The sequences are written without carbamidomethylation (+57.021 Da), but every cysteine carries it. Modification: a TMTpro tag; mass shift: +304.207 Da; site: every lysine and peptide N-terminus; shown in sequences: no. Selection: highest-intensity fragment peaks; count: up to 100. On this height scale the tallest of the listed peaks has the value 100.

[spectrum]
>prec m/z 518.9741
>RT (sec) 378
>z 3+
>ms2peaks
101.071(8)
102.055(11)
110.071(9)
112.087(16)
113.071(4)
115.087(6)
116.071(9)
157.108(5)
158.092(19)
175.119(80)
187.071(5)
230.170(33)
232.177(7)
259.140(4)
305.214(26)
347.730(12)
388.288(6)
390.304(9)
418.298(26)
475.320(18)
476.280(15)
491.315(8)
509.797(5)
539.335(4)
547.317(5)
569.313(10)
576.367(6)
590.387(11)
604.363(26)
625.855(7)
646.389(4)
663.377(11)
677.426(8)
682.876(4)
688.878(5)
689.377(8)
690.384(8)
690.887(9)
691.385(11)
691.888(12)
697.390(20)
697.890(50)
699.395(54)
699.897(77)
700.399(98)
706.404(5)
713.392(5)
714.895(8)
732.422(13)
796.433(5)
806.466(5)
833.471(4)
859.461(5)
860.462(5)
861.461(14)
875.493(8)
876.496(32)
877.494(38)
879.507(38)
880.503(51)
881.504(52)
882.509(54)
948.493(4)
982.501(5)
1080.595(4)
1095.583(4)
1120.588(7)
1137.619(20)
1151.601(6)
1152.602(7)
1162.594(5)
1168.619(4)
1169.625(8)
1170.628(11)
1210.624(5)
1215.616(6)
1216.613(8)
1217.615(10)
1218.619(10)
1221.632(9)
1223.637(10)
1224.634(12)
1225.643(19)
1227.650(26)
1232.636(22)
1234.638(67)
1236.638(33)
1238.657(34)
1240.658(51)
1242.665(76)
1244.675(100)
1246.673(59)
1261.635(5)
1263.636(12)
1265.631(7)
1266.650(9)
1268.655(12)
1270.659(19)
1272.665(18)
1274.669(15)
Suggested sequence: LGEQESKR
Confidence: confident
Could also be: none close
Bonds covered: 7 of 7
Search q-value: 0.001
Precursor neutral mass: 1553.900 Da
Order not fixed by the main ion series: none
Ion assignments: 101.071 = imm. Q | 102.055 = imm. E | 112.087 = imm. R-NH3 | 157.108 = y1-H2O | 158.092 = y1-NH3 | 175.119 = y1 | 305.214 = tag ion | 347.730 = y3^2 | 390.304 = a1 | 418.298 = b1 | 475.320 = b2 | 476.280 = y5^2 | 569.313 = y7^2 | 576.367 = a3 | 604.363 = b3 | 677.426 = y3-NH3 | 732.422 = b4 | 806.466 = y4-NH3 | 833.471 = a5 | 861.461 = b5 | 948.493 = b6 | 1080.595 = y6 | 1120.588 = y7-NH3 | 1137.619 = y7

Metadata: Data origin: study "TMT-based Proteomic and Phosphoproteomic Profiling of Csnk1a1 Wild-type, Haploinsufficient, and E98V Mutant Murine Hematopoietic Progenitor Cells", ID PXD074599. The sample under study is from Mus musculus. Experimental condition: material: hematopoietic progenitor cells; extract: total proteome; mixed genotypes: Csnk1a1 wild type, heterozygous floxed, haploinsufficient, E98V mutant; fraction: 28. The peptides come from proteins digested with trypsin. Recorded with HCD fragmentation (instrument: Orbitrap Exploris 480).